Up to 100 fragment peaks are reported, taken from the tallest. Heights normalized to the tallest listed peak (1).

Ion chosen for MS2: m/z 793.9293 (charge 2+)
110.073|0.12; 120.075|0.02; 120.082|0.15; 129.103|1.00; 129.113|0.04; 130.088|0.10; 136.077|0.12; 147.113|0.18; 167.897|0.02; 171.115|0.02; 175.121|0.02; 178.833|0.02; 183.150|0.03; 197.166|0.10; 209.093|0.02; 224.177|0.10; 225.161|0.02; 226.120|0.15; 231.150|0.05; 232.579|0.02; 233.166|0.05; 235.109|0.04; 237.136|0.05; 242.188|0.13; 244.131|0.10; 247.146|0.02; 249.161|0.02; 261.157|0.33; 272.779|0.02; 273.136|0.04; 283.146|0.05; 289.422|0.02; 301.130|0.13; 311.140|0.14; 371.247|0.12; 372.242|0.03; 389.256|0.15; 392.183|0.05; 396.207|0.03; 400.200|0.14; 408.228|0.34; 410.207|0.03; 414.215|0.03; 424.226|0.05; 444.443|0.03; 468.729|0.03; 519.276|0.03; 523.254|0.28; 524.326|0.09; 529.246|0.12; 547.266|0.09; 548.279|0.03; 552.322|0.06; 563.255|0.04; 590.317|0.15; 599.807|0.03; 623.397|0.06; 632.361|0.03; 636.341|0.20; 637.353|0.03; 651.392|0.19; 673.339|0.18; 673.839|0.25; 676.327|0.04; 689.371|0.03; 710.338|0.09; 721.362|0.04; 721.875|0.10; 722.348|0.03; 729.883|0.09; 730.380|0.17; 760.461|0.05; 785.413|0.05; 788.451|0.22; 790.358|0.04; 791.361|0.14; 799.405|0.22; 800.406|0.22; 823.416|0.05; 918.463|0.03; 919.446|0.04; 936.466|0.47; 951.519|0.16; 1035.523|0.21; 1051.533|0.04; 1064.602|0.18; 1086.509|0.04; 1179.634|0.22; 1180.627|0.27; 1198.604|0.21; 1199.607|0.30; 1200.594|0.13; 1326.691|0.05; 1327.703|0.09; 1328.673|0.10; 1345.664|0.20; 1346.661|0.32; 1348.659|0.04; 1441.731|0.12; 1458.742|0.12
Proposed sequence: KLFYVHYIDFNK 0.99
Modified residues: none; Chemical formula: C79H111N17O18; Monoisotopic mass: 1585.8293 Da; Precursor error: +9.3 ppm; Source protein: Histone acetyltransferase KAT5 (KAT5, Q92993); Species: Homo sapiens; Precursor neutral mass: 1585.844 Da; Order not fixed by the main ion series: none
Marked peaks:
ion	m/z
Imm-H	110.07
Imm-F	120.08
y1-H2O	129.10
y1-NH3	130.09
Imm-Y	136.08
y1	147.11
b2-H2O	224.18
b2-NH3	225.16
int(VH)	237.14
b2	242.19
y2-NH3	244.13
y2	261.16
int(HY-CO)	273.14
int(FY-CO)	283.15
int(HY)	301.13
int(FY)	311.14
b3-H2O	371.25
b3	389.26
int(YID)	392.18
y6²⁺	400.20
y3	408.23
int(FYV)	410.21
int(HYI)	414.22
int(LFY)	424.23
y7²⁺	468.73
y4	523.25
a4	524.33
int(HYID)	529.25
b4	552.32
b9²⁺	590.32
y9²⁺	599.81
a5	623.40
y5	636.34
b5	651.39
y10²⁺	673.34
y10²⁺ isotope	673.84
y11-NH3²⁺	721.36
y11²⁺	729.88
a6	760.46
precursor-NH3²⁺	785.41
b6	788.45
y6	799.41
y6 isotope	800.41
y7-H2O	918.46
y7-NH3	919.45
y7	936.47
b7	951.52
y8	1035.52
b8	1064.60
b9	1179.63
b9 isotope	1180.63
y9	1198.60
y9 isotope	1199.61
b10	1326.69
y10	1345.66
y10 isotope	1346.66
y11-NH3	1441.73
y11	1458.74

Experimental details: The material is from Homo sapiens. The peptides result from digestion with trypsin. The fragments were produced by HCD.